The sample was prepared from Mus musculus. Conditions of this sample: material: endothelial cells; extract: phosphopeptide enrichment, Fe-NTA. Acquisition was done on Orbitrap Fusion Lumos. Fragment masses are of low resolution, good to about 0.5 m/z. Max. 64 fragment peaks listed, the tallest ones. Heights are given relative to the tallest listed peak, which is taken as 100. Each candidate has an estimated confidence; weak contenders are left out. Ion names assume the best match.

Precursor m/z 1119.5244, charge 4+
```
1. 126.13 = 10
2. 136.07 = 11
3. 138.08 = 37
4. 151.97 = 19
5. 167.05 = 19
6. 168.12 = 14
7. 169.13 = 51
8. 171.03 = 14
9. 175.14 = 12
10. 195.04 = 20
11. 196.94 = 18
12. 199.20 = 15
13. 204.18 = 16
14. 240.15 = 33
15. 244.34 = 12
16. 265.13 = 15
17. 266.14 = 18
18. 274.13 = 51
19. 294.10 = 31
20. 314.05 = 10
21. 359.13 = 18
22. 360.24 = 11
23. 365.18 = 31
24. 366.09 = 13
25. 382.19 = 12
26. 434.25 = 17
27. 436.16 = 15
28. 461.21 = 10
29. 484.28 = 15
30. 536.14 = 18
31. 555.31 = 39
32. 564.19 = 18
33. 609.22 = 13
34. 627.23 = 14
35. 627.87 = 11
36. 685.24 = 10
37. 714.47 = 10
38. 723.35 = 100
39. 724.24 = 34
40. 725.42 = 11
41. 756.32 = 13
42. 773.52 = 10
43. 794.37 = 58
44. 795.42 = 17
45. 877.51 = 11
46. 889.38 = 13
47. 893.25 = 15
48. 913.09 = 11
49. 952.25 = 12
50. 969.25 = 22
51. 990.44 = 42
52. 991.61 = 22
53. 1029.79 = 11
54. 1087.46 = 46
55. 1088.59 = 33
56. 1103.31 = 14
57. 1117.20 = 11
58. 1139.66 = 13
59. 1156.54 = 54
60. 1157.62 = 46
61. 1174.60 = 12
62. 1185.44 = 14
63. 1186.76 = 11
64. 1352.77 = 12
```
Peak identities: none
ID: not identified